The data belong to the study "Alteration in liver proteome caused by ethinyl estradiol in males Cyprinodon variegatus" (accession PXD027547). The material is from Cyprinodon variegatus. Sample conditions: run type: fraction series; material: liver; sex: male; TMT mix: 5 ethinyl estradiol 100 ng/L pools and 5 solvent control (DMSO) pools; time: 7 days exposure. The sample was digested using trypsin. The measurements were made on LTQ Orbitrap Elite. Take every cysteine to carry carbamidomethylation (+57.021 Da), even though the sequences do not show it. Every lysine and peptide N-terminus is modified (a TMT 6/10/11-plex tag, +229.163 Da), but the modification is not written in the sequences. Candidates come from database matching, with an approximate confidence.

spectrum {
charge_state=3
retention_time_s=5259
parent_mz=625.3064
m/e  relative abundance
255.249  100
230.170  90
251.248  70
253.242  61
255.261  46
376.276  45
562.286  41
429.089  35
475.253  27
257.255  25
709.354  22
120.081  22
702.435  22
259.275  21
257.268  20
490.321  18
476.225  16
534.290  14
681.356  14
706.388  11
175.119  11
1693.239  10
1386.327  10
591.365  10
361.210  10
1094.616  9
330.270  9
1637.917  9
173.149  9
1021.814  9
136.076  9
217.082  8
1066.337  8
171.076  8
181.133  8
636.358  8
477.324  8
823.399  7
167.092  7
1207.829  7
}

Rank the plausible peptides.
MNSFNTDEDTNK - 99%

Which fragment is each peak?
376.276 is y1 +K | 490.321 is y2 +N | 591.365 is y3 +T | 706.388 is y4 +D | 361.210 is b1 +M | 475.253 is b2 +N | 562.286 is b3 +S | 709.354 is b4 +F | 823.399 is b5 +N | 534.290 is a3 | 681.356 is a4 | 120.081 is Imm-F | 230.170 is tag ion